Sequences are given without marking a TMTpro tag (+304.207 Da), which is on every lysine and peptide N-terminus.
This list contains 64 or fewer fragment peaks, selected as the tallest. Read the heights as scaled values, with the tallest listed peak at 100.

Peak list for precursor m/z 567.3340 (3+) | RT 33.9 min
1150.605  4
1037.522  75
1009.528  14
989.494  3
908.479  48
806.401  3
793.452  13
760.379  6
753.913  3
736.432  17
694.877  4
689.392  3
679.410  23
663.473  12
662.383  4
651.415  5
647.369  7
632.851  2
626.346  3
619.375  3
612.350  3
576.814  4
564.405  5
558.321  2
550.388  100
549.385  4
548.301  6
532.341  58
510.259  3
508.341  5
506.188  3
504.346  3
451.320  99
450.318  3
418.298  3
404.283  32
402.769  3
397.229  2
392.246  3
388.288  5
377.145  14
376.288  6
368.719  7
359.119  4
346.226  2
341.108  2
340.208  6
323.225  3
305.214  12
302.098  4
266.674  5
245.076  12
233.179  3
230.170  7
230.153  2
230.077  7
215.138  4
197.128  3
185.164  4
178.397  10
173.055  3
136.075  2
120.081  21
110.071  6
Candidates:
1. VQFGGDEIVK - confident
Molecular formula: C65[13C]14H128N14[15N]4O22
Matched intensity: 79%
Backbone bonds with an ion: 9 of 9
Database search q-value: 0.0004
Protein match: Malate dehydrogenase, peroxisomal (MDH3, P32419)
Position in protein: 216-225
Taxon: Saccharomyces cerevisiae
Assignments:
451.320: y1
550.388: y2
663.473: y3
404.283: b1
532.341: b2
679.410: b3
736.432: b4
793.452: b5
908.479: b6
1037.522: b7
1150.605: b8
662.383: b3-NH3
376.288: a1
504.346: a2
651.415: a3
1009.528: a7
173.055: int. GD
230.077: int. GGD
245.076: int. DE
302.098: int. GDE
359.119: int. GGDE
377.145: int. FGGD
120.081: immonium F
305.214: cleaved tag

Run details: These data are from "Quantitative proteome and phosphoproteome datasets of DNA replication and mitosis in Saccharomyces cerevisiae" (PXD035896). Derived from Saccharomyces cerevisiae. Sample conditions: strain: W303; material: cells; genotype: wild type; medium: YEPD (yeast extract, peptone, glucose); method: TMT isobaric labelling. Digest: trypsin. The spectra were recorded with HCD fragmentation.